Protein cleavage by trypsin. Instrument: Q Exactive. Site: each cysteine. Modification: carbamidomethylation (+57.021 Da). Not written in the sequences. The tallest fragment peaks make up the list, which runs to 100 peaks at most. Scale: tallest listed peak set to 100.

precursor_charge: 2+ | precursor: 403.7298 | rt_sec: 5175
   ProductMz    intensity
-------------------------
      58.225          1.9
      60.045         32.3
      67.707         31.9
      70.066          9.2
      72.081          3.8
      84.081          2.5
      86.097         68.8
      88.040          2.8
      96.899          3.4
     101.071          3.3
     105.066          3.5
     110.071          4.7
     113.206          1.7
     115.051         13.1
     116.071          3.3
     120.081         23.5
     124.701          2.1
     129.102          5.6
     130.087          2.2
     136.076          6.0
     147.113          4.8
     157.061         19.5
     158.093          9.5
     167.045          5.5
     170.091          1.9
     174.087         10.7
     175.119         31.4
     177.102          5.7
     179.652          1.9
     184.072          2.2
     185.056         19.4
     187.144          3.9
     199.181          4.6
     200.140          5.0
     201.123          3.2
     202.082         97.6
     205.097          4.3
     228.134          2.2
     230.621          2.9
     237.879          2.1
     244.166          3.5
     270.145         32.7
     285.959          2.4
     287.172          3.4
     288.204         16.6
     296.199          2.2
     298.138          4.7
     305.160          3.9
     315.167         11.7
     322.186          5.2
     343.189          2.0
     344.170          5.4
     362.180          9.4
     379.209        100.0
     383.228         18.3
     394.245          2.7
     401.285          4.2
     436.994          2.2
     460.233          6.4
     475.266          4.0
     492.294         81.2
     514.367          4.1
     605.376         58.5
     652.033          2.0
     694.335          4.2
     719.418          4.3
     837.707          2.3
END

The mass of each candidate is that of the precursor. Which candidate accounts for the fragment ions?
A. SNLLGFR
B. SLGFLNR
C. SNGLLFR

SNLLGFR, candidate A. Compare the matched b and y ions: 8 for A, 3 for B and 5 for C.

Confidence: confident
Labelled peaks:
* 60.045 = a1
* 86.097 = imm. L/I
* 120.081 = imm. F
* 158.093 = y1-NH3
* 174.087 = a2
* 175.119 = y1
* 177.102 = internal GF-CO
* 184.072 = b2-H2O
* 185.056 = b2-NH3
* 200.140 = internal NL-CO
* 202.082 = b2
* 205.097 = internal GF
* 228.134 = internal NL
* 287.172 = a3
* 298.138 = b3-NH3
* 305.160 = y2-NH3
* 315.167 = b3
* 322.186 = y2
* 362.180 = y3-NH3
* 379.209 = y3
* 475.266 = y4-NH3
* 492.294 = y4
* 605.376 = y5
* 719.418 = y6